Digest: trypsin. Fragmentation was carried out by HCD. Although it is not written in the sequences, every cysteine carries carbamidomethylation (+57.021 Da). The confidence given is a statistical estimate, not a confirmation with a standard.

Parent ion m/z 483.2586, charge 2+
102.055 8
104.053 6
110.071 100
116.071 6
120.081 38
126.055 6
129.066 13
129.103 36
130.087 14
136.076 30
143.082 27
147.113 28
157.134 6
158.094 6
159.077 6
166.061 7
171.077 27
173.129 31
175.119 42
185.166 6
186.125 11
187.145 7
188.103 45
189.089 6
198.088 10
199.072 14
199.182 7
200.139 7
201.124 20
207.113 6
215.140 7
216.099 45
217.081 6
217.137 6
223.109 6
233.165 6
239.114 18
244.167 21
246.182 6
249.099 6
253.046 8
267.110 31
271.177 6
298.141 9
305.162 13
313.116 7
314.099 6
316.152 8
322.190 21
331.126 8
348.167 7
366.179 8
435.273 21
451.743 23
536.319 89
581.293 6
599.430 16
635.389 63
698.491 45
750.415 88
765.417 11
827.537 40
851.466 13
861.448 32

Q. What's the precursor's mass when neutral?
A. The expression (m/z − 1.00728) × 2 evaluates to 964.503 Da.

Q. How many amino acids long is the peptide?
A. It contains 8 residues.

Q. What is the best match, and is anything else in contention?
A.
1. NTDVTIFR: almost certain

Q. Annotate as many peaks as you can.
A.
* 120.081 = immonium F
* 158.094 = y1-NH3
* 173.129 = VT-CO internal
* 175.119 = y1
* 187.145 = TI-CO internal
* 188.103 = a2
* 189.089 = TD-CO internal
* 198.088 = b2-H2O
* 199.072 = b2-NH3
* 201.124 = VT internal
* 215.140 = TI internal
* 216.099 = b2
* 217.081 = TD internal
* 298.141 = TDV-H2O internal
* 305.162 = y2-NH3
* 313.116 = b3-H2O
* 314.099 = b3-NH3
* 316.152 = TDV internal
* 322.190 = y2
* 331.126 = b3
* 435.273 = y3
* 536.319 = y4
* 635.389 = y5
* 750.415 = y6
* 851.466 = y7

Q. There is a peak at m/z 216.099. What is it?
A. You are looking at b2 at m/z 216.099, which corresponds to the first 2 residues (NT), charge 1+.

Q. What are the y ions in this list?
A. y1, y2, y3, y4, y5, y6 and y7.

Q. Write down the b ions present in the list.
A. b2 and b3.